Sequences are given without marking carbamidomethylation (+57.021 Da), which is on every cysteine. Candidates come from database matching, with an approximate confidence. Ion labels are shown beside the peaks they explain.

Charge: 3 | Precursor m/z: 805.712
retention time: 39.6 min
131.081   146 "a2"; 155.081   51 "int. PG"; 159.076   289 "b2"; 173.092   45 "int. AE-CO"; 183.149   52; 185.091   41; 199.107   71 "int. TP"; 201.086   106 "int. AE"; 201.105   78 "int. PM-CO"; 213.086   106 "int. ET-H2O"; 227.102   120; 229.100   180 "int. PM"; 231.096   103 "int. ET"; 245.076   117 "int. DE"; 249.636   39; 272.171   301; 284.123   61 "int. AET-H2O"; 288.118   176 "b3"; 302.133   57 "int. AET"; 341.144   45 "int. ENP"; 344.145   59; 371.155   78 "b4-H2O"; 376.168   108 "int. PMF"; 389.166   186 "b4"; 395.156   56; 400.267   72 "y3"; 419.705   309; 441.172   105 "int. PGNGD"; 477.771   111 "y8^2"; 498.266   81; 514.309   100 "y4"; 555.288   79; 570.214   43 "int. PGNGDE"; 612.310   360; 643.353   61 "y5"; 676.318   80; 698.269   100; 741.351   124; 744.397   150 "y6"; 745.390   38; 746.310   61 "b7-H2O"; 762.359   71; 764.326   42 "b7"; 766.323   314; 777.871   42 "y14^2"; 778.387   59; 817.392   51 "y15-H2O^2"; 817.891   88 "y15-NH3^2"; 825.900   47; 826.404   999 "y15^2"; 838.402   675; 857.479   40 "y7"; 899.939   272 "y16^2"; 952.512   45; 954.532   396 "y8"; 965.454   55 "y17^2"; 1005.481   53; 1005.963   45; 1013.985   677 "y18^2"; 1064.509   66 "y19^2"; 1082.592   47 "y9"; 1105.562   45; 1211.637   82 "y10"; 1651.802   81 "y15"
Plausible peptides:
#1 SAETPMFPGNGDEQPLTENPRK 0.99
Theoretical neutral mass: 2414.1172 Da
Share of listed intensity explained: 64%
Source protein: Pro-opiomelanocortin (POMC, P01189)
Residues whose order the peaks leave open: S1-A2, G9-D12, P20-K22

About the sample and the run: Sample organism: Homo sapiens. Fragmented using HCD.